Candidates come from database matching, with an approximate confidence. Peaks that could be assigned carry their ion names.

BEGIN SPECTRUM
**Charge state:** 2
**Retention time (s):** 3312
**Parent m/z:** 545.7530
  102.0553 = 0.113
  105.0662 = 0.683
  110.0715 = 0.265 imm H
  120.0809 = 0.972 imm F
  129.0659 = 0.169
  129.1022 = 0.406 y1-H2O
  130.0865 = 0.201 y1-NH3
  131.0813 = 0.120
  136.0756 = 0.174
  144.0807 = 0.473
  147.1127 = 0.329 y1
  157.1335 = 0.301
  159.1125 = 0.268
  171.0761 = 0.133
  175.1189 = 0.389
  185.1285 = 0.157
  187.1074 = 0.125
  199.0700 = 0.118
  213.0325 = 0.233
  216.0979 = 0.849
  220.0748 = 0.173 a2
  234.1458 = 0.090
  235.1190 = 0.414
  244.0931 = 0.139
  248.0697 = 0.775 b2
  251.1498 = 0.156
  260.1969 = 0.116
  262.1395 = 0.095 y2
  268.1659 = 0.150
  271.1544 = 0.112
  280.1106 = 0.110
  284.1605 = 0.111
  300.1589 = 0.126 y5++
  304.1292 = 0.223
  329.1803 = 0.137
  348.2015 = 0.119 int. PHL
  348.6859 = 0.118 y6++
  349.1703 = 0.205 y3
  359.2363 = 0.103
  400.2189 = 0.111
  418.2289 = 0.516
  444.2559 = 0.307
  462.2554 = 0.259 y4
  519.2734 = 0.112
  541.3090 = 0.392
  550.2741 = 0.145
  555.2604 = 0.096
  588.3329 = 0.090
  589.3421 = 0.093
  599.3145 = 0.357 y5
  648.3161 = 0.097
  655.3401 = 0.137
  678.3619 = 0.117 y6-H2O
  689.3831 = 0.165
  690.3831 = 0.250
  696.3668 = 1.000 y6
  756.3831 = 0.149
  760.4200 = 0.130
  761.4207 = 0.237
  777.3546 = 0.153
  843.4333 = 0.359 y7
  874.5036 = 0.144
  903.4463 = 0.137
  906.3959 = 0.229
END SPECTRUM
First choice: SC[Carbamidomethyl]FPHLSDK
P(correct): 0.99
Modifications: carbamidomethylation on C2 | Formula: C47H71N13O15S | Calculated mass: 1089.4913 Da | Mass error: +0.1 ppm | Explained intensity: 37% | Cleavages seen: 7 of 8 | Protein: Sodium-coupled monocarboxylate transporter 2 (Slc5a12, Q49B93) | Protein's organism: Mus musculus
Apparently also in the isolation window: TNLATGLPSSK, 2+, precursor 544.80. Ions: b2 = 216.0979 | y2 = 234.1458 | b3 = 329.1803 | b4 = 400.2189 | y4 = 418.2289 | y6 = 588.3329 | y7 = 689.3831 | y8 = 760.4200

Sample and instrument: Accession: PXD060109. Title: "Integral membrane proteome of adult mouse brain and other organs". Organism of origin: Mus musculus. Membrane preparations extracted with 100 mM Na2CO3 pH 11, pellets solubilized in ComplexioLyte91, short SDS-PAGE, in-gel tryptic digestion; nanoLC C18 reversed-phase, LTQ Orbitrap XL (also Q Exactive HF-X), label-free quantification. Conditions of this sample: genotype: wild type; material: kidney; extract: integral membrane fraction (carbonate-extracted); time: adult. Digestion protease: trypsin.